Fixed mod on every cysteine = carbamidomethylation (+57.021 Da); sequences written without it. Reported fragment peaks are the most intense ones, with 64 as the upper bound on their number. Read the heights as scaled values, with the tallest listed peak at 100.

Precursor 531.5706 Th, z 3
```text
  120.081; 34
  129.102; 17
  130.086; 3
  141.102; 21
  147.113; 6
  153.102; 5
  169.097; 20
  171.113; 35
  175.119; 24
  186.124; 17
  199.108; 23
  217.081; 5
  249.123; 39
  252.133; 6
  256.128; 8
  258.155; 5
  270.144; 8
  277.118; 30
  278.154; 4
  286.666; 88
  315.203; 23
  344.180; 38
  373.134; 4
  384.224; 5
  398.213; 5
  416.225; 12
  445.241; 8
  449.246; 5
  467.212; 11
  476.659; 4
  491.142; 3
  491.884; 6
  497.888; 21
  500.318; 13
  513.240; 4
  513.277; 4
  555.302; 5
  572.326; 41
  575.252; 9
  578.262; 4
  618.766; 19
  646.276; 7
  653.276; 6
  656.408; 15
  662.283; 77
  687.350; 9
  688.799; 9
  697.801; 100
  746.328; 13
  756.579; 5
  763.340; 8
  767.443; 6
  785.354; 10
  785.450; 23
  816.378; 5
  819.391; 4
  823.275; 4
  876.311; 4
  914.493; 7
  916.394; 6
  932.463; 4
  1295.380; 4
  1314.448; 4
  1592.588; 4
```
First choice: TPASSSEMDDGPSRR (almost certain)
Modifications: none
Chemical formula: C61H101N21O27S
Theoretical neutral mass: 1591.6896 Da
Error: +0.2 ppm
Explained intensity: 64%
Bonds covered: 10 of 14
Protein: Probable ATP-dependent RNA helicase DDX4 (DDX4, Q9NQI0)
Species: Homo sapiens
Neutral mass: 1591.690 Da
Residues the ladder does not order: S6-E7, M8-D9, P12-R14
Assignments: 175.119 y(1), 258.155 y(4)++, 572.326 y(5), 286.666 y(5)++, 687.350 y(6), 344.180 y(6)++, 467.212 y(8)++, 575.252 y(10)++, 618.766 y(11)++, 662.283 y(12)++, 697.801 y(13)++, 746.328 y(14)++, 497.888 y(14)+++, 199.108 b(2), 270.144 b(3), 555.302 y(5)-NH3, 278.154 y(5)-NH3++, 785.354 y(7)-NH3, 916.394 y(8)-NH3, 653.276 y(12)-H2O++, 688.799 y(13)-H2O++, 252.133 b(3)-H2O, 171.113 a(2), 141.102 int(PA-CO), 169.097 int(PA), 217.081 int(SE), 256.128 int(PAS), 398.213 int(GPSR), 491.142 int(EMDD)

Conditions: The sample comes from Homo sapiens. Sample conditions: clinical group: histologically normal; time: adult; material: ovary; extract: SDS-PAGE gel protein fractionation; method: gel fractionation, LTQ Orbitrap Elite; fraction: 11. Digestion enzyme: trypsin. The technique used to fragment the peptides was HCD.